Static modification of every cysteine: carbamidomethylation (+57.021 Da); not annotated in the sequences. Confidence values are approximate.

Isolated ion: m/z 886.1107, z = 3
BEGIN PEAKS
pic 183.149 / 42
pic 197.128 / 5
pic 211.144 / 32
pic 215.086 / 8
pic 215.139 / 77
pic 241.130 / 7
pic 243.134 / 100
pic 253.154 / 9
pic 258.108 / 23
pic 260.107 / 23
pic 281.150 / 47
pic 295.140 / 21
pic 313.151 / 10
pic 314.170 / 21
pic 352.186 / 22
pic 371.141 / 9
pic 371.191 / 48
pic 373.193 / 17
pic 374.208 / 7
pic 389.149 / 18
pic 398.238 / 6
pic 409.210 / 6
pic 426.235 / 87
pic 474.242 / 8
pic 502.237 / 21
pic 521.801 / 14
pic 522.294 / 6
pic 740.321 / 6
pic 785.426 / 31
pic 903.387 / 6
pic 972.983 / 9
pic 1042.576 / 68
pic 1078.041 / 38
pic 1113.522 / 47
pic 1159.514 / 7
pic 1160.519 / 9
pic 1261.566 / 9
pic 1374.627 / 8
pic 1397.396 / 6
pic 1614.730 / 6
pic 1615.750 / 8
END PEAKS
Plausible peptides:
1. LEAGMPLYGHELSTDTRPSQAGLGR (fairly confident)
Modified residues: none | Monoisotopic mass: 2655.3075 Da | Precursor error: +1.0 ppm | Share of listed intensity explained: 64% | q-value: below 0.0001 | Order taken from the database: L1-E2, P6-L7, Y8-D15, T16-R17, P18-R25
Annotation: 183.15 = int PL-CO, 211.14 = int PL, 215.14 = a2, 243.13 = b2, 258.11 = int EAG, 260.11 = int AGM, 295.14 = int PSQ-H2O, 313.15 = int PSQ, 314.17 = b3, 371.19 = b4, 374.21 = int PLY, 389.15 = int EAGM, 502.24 = b5, 521.80 = y10++, 785.43 = y8, 972.98 = y18++, 1042.58 = y10, 1078.04 = y20++, 1614.73 = b15

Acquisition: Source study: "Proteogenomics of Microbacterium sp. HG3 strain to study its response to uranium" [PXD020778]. The biological material was derived from Microbacterium sp. Conditions of this sample: strain: HG3. Proteolytic enzyme: trypsin. Run on Q Exactive HF.